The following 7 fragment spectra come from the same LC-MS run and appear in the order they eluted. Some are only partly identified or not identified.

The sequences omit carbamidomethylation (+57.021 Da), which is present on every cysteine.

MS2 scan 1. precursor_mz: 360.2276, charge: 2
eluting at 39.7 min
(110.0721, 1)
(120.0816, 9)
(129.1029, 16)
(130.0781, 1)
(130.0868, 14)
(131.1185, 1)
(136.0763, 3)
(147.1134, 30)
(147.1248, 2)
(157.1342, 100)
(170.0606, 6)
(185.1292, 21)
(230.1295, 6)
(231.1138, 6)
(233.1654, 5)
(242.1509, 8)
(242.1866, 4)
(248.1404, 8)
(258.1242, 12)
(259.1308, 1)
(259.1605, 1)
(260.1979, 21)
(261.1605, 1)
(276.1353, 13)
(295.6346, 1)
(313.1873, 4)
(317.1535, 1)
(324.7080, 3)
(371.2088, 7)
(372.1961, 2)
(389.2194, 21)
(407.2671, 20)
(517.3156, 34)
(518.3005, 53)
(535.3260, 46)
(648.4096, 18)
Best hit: ALQFLK
How sure: 0.75
Other contenders: AIQFLK, 0.15; ALQFIK, 0.10
Peaks accounted for (top candidate): {"immonium F": 120.0816, "y1-H2O": 129.1029, "y1-NH3": 130.0868, "y1": 147.1134, "a2": 157.1342, "b2": 185.1292, "int(FL-CO)": 233.1654, "int(LQ)": 242.1509, "y2-H2O": 242.1866, "int(QF-CO)": 248.1404, "y2": 260.1979, "int(FL)": 261.1605, "int(QF)": 276.1353, "b3": 313.1873, "y5^2": 324.7080, "int(LQF)": 389.2194, "y3": 407.2671, "y4-H2O": 517.3156, "y4-NH3": 518.3005, "y4": 535.3260, "y5": 648.4096}

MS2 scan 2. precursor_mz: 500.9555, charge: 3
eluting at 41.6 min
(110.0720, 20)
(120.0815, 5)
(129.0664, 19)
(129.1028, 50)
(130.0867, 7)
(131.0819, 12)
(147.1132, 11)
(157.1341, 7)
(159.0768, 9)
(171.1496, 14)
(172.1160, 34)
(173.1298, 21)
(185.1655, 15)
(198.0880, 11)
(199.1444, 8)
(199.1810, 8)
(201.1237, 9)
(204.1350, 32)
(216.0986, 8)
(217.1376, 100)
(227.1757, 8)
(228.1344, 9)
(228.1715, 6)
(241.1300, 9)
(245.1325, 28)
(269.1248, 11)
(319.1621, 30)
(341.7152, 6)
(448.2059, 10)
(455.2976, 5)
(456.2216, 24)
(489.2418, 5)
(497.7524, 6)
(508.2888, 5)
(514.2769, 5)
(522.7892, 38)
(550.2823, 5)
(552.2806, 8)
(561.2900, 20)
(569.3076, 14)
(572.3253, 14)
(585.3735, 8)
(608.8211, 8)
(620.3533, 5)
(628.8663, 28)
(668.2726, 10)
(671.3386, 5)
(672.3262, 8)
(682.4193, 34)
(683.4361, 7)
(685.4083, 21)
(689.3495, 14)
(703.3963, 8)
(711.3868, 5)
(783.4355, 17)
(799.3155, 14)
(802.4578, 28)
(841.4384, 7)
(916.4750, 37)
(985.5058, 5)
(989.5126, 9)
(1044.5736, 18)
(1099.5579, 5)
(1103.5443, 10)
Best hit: MLLVKNIQLEDGK
How sure: 0.99
Other contenders: none
Modified residues: none
Formula: C66H117N17O20S
From protein: Cytosolic 10-formyltetrahydrofolate dehydrogenase (ALDH1L1, O75891)
Peaks accounted for: {"y1-H2O": 129.1028, "y1-NH3": 130.0867, "y1": 147.1132, "int(LL-CO)": 199.1810, "y2": 204.1350, "a2": 217.1376, "int(LL)": 227.1757, "int(NI)": 228.1344, "int(VK)": 228.1715, "b2": 245.1325, "y3": 319.1621, "y4": 448.2059, "int(LVKN)": 455.2976, "y9-NH3^2": 514.2769, "y9^2": 522.7892, "y5": 561.2900, "y10^2": 572.3253, "y11-NH3^2": 620.3533, "y11^2": 628.8663, "y6-H2O": 671.3386, "y6-NH3": 672.3262, "y12^2": 685.4083, "y6": 689.3495, "y8": 916.4750, "y9": 1044.5736}

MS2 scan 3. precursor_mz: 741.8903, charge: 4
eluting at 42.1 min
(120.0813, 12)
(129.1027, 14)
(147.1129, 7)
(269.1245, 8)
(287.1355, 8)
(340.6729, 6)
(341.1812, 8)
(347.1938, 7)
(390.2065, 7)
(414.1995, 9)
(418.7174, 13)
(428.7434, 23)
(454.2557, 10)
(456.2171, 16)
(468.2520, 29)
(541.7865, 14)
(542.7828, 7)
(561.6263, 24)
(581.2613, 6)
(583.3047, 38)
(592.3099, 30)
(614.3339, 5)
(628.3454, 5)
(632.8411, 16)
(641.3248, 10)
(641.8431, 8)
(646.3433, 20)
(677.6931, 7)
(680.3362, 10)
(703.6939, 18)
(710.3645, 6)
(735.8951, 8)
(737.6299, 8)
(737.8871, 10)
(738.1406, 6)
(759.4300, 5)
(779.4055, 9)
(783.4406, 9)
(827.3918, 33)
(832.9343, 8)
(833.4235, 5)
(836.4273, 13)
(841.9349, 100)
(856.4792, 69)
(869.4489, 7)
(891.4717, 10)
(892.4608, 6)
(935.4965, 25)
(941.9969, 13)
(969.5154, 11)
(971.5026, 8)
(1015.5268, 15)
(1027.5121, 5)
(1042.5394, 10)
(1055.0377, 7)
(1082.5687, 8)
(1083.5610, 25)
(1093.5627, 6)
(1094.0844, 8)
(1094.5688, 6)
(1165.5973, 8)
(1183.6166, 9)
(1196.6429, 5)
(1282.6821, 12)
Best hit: KEGHEVVGVFTVPDKDGKADPLGLEAEK
How sure: 0.99
Other contenders: none
Modified residues: none
Formula: C131H210N34O44
From protein: Cytosolic 10-formyltetrahydrofolate dehydrogenase (ALDH1L1, O75891)
Peaks accounted for: {"immonium F": 120.0813, "y1-H2O": 129.1027, "y1": 147.1129, "b6^2": 340.6729, "int(PDK)": 341.1812, "y3": 347.1938, "b7^2": 390.2065, "b8^2": 418.7174, "y8^2": 428.7434, "b9^2": 468.2520, "b10^2": 541.7865, "y16^3": 561.6263, "b11-H2O^2": 583.3047, "b11^2": 592.3099, "y12^2": 614.3339, "b12-H2O^2": 632.8411, "int(PDKDGK)": 641.3248, "b12^2": 641.8431, "y6": 646.3433, "b6": 680.3362, "b20^3": 703.6939, "y14^2": 735.8951, "precursor-NH3^4": 737.6299, "precursor-NH3^4 M+1": 737.8871, "precursor-NH3^4 M+2": 738.1406, "y7": 759.4300, "b7": 779.4055, "y16-H2O^2": 832.9343, "y16-NH3^2": 833.4235, "b8": 836.4273, "y16^2": 841.9349, "y8": 856.4792, "b16^2": 869.4489, "y17^2": 891.4717, "b9": 935.4965, "y18^2": 941.9969, "y9": 971.5026, "y19^2": 1015.5268, "y10": 1042.5394, "b20^2": 1055.0377, "b10": 1082.5687, "y21^2": 1093.5627, "b11-H2O": 1165.5973, "b11": 1183.6166, "b12": 1282.6821}

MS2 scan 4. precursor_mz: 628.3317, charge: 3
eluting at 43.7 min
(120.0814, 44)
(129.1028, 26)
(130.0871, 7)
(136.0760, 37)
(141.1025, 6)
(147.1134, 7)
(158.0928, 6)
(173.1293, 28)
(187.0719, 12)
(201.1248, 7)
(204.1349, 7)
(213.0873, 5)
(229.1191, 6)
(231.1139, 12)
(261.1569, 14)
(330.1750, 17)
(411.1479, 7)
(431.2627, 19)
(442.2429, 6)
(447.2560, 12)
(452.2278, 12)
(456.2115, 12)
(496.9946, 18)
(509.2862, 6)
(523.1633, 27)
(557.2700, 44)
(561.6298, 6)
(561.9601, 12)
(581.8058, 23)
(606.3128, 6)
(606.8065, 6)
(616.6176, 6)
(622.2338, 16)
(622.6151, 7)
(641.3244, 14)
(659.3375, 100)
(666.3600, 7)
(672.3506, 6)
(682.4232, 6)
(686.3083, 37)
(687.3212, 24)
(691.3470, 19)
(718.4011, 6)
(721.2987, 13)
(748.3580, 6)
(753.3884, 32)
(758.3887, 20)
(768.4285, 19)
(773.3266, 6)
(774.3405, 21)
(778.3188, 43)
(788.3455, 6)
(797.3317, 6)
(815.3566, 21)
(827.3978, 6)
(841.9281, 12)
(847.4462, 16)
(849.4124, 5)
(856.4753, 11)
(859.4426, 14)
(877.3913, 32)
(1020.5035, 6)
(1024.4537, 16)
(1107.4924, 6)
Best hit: [+43.0058]-EGHRVVGVFTVPDKDGK
How sure: 0.90
Other contenders: none
Modified residues: carbamylation on the N-terminus
Formula: C82H131N25O26
From protein: Mitochondrial 10-formyltetrahydrofolate dehydrogenase (ALDH1L2, Q3SY69)
Peaks accounted for: {"immonium F": 120.0814, "y1-H2O": 129.1028, "y1-NH3": 130.0871, "y1": 147.1134, "y2": 204.1349, "y6^2": 330.1750, "y4": 447.2560, "int(PDKD)": 456.2115, "y11^2": 581.8058, "y6-H2O": 641.3244, "y6": 659.3375, "y16-NH3^2": 847.4462, "y8": 859.4426}

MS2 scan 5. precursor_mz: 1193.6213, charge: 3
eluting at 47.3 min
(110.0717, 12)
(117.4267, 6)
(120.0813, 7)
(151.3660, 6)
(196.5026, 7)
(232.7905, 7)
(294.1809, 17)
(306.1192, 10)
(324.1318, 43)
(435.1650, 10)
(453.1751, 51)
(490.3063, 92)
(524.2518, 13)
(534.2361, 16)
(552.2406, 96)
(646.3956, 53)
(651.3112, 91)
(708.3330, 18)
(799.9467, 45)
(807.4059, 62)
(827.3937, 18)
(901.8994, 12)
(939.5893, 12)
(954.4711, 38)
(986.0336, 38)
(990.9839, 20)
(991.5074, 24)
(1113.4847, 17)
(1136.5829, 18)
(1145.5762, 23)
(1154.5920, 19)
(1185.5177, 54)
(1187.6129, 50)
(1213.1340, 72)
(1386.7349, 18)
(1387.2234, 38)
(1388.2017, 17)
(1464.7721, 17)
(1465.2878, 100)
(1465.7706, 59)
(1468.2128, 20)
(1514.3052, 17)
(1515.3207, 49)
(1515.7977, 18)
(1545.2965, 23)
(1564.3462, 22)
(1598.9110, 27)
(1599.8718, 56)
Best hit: EGHEVVGVFTVPDKDGKADPLGLEAEKDGVPVFK
How sure: 0.90
Other contenders: none
Modified residues: none
Formula: C161H252N40O52
From protein: Cytosolic 10-formyltetrahydrofolate dehydrogenase (ALDH1L1, O75891)
Peaks accounted for: {"immonium H": 110.0717, "immonium F": 120.0813, "y2": 294.1809, "b3-H2O": 306.1192, "b3": 324.1318, "b4-H2O": 435.1650, "b4": 453.1751, "y4": 490.3063, "a5": 524.2518, "b5-H2O": 534.2361, "b5": 552.2406, "y6": 646.3956, "b6": 651.3112, "b7": 708.3330, "y15^2": 799.9467, "b8": 807.4059, "b9": 954.4711, "b19^2": 990.9839, "b11-H2O": 1136.5829, "b11": 1154.5920, "precursor-H2O^3": 1187.6129, "y23^2": 1213.1340, "y26^2": 1386.7349, "y28^2": 1464.7721, "y29^2": 1514.3052, "b30^2": 1545.2965}

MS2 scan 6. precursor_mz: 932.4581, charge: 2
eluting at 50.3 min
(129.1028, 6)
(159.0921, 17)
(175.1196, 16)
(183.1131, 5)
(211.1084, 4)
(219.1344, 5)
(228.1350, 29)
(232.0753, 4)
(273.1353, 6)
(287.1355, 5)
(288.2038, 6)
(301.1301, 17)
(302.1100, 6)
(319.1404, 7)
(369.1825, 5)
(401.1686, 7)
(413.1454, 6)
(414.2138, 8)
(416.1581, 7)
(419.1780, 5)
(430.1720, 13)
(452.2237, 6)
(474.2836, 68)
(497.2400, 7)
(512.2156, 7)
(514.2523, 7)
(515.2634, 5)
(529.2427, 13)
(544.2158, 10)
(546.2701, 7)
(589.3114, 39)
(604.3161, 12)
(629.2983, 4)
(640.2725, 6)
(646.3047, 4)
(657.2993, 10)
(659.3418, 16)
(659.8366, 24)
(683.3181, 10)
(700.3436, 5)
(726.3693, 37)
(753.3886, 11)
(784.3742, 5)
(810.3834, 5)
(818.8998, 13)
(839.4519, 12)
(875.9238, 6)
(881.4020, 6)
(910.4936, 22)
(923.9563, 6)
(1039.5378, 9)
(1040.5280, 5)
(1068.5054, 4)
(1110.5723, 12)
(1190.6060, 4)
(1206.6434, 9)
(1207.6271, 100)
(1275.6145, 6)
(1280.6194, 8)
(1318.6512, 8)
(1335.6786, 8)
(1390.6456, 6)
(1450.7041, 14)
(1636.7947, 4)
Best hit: INWDQPAEAIHN[+0.9840]WIR
How sure: 0.90
Other contenders: none
Modified residues: deamidation on N12
Formula: C85H122N24O24
From protein: Cytosolic 10-formyltetrahydrofolate dehydrogenase (ALDH1L1, O75891)
Peaks accounted for: {"immonium W": 159.0921, "y1": 175.1196, "b2-NH3": 211.1084, "b2": 228.1350, "int(NW-CO)": 273.1353, "y2": 288.2038, "int(NW)": 301.1301, "b3": 414.2138, "int(NWD)": 416.1581, "int(WDQ)": 430.1720, "y3": 474.2836, "b4-NH3": 512.2156, "b4": 529.2427, "int(NWDQ)": 544.2158, "y4": 589.3114, "y10^2": 604.3161, "b5-NH3": 640.2725, "b5": 657.2993, "y11-H2O^2": 659.3418, "y11-NH3^2": 659.8366, "y5": 726.3693, "y13-NH3^2": 810.3834, "y13^2": 818.8998, "y6": 839.4519, "y14^2": 875.9238, "y7": 910.4936, "precursor-NH3^2": 923.9563, "y8": 1039.5378, "y9": 1110.5723, "y10-NH3": 1190.6060, "y10": 1207.6271, "b11": 1275.6145, "y11-NH3": 1318.6512, "y11": 1335.6786, "b12": 1390.6456, "y12": 1450.7041, "y13": 1636.7947}

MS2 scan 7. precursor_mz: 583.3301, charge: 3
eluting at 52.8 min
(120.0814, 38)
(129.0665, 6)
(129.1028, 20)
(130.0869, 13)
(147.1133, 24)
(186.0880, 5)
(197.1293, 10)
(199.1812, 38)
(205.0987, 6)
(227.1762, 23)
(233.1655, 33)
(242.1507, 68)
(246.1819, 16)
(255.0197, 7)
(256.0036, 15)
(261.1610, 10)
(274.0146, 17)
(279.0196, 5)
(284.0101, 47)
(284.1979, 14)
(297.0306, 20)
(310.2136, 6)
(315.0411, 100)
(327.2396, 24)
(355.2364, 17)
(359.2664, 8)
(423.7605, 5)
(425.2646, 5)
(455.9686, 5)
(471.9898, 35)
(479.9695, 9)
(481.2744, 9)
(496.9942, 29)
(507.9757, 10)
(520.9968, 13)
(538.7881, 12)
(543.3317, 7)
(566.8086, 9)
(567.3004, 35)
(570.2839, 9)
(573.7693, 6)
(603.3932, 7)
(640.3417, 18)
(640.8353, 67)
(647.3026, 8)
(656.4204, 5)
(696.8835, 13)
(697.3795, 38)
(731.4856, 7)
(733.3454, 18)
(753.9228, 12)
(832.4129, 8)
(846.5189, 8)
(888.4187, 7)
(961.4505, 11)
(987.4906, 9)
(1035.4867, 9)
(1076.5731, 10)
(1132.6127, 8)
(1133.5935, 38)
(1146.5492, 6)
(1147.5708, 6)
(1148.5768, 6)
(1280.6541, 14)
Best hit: AGLILFGN[+0.9840]DDKMLLVK
How sure: 0.99
Other contenders: none
Modified residues: deamidation on N8
Formula: C80H134N18O23S
From protein: Cytosolic 10-formyltetrahydrofolate dehydrogenase (ALDH1L1, O75891)
Peaks accounted for: {"immonium F": 120.0814, "b2": 129.0665, "y1-H2O": 129.1028, "y1-NH3": 130.0869, "y1": 147.1133, "int(LI-CO)": 199.1812, "int(FG)": 205.0987, "int(LI)": 227.1762, "int(LF-CO)": 233.1655, "b3": 242.1507, "y2": 246.1819, "int(LF)": 261.1610, "int(GLI)": 284.1979, "a4": 327.2396, "b4": 355.2364, "y3": 359.2664, "y7^2": 423.7605, "y8^2": 481.2744, "y9^2": 538.7881, "y10^2": 567.3004, "y5": 603.3932, "y11^2": 640.8353, "y12^2": 697.3795, "y6": 731.4856, "y13^2": 753.9228, "y7": 846.5189, "y9": 1076.5731, "y10": 1133.5935, "y11": 1280.6541}

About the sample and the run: Sample origin: Homo sapiens. The proteins were cleaved with trypsin. The technique used to fragment the peptides was HCD.